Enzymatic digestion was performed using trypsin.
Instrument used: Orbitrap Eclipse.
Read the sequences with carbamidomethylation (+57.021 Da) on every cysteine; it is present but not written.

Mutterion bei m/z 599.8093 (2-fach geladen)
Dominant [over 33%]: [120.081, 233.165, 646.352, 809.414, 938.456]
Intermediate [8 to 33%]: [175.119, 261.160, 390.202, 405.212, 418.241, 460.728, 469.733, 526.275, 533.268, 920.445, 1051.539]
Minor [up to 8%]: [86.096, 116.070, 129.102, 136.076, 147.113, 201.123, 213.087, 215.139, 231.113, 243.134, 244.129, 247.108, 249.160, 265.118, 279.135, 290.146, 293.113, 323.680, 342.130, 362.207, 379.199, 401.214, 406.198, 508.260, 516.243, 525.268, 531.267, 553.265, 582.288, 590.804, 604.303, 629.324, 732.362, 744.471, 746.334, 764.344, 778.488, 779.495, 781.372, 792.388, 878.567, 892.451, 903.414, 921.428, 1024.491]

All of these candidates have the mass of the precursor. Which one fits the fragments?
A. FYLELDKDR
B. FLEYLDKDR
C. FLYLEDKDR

It's B: FLEYLDKDR.

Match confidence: 99%
Annotated peaks: 175.12 is y1; 290.15 is y2; 418.24 is y3; 533.27 is y4; 646.35 is y5; 323.68 is y5^2; 809.41 is y6; 405.21 is y6^2; 938.46 is y7; 469.73 is y7^2; 1051.54 is y8; 526.28 is y8^2; 261.16 is b2; 390.20 is b3; 553.27 is b4; 781.37 is b6; 1024.49 is b8; 401.21 is y3-NH3; 516.24 is y4-NH3; 629.32 is y5-NH3; 792.39 is y6-NH3; 920.45 is y7-H2O; 921.43 is y7-NH3; 460.73 is y7-H2O^2; 892.45 is b7-NH3; 233.17 is a2; 362.21 is a3; 525.27 is a4; 590.80 is prec-H2O^2; 215.14 is internal-LE-CO; 243.13 is internal-LE; 244.13 is internal-DK; 265.12 is internal-EY-CO; 293.11 is internal-EY; 406.20 is internal-LEY; 86.10 is imm(L/I); 120.08 is imm(F); 136.08 is imm(Y)